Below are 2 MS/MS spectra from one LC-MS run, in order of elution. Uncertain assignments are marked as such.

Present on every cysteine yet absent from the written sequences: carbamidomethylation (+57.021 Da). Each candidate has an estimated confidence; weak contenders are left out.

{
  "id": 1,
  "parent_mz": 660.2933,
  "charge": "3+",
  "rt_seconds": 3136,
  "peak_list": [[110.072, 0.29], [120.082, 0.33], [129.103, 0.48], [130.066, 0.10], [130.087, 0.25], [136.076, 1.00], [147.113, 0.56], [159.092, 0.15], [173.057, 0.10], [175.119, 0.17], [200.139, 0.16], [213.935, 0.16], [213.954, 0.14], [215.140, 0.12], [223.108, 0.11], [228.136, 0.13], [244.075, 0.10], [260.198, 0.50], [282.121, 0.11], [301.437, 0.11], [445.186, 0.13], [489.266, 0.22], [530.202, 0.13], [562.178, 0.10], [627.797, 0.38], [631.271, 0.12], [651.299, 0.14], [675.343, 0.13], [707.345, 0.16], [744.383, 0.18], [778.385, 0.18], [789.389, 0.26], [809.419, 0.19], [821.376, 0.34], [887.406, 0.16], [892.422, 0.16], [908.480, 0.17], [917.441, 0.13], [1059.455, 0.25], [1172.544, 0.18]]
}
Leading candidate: YSGHWLGDNGANW(diox)NDIK (0.80)
Peak annotations: 136.08 = imm(Y); 147.11 = y1; 260.20 = y2; 129.10 = y1-H2O; 821.38 = y6; 110.07 = imm(H); 130.09 = y1-NH3; 489.27 = y4; 707.35 = y5; 892.42 = y7; 159.09 = imm(W); 445.19 = b4; 631.27 = b5; 223.11 = a2; 282.12 = internal SGH; 173.06 = internal GD

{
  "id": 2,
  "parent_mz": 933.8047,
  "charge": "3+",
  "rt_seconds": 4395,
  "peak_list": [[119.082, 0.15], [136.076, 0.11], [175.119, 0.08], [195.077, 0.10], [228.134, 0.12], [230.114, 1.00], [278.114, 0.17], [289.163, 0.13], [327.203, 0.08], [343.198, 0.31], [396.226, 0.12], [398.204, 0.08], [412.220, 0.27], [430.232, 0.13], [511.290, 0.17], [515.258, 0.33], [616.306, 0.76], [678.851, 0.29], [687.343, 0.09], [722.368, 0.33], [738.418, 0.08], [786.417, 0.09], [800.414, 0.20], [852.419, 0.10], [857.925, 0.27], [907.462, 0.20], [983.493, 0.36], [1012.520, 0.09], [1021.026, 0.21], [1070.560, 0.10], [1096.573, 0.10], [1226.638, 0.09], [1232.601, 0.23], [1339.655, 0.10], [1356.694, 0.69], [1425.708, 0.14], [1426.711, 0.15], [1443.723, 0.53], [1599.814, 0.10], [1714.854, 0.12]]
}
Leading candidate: unidentified

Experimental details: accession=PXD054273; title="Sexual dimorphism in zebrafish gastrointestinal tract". Biological source: Danio rerio. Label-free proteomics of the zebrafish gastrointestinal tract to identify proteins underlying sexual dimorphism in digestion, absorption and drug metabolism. GI tract homogenized in 1% SDS with sonication; proteins run ~2 cm into 12% SDS-PAGE, in-gel reduction, alkylation and trypsin digestion; peptides extracted with formic acid/acetonitrile; label-free LC-MS/MS on Q Exactive HF. Experimental condition: material: gastrointestinal tract. The proteins underwent trypsin digestion. Acquisition details: instrument Q Exactive HF, fragmentation HCD.